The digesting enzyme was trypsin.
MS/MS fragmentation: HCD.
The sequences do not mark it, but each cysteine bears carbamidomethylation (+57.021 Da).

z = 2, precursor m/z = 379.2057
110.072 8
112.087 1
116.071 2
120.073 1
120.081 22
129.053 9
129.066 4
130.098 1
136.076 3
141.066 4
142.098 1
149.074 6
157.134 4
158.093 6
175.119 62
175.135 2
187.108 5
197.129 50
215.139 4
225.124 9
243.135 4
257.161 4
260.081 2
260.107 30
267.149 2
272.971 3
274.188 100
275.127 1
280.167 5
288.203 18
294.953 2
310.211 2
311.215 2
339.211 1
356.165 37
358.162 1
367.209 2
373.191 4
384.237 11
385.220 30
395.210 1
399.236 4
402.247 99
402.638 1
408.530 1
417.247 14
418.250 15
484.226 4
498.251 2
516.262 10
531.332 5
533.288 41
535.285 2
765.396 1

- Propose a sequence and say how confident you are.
  (pyro)-QLMQVR
Confidence: high
Other candidates: none

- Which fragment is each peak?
  y1 175.119
y2 274.188
y3 402.247
y4 533.288
y4++ 267.149
b2 225.124
b3 356.165
b4 484.226
y1-NH3 158.093
y2-NH3 257.161
y3-H2O 384.237
y3-NH3 385.220
y4-NH3 516.262
a2 197.129
internal-MQ 260.107
internal-LMQ 373.191
imm. R-NH3 112.087

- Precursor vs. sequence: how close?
  Compared with the calculated m/z (379.2049), the error amounts to +2.1 ppm.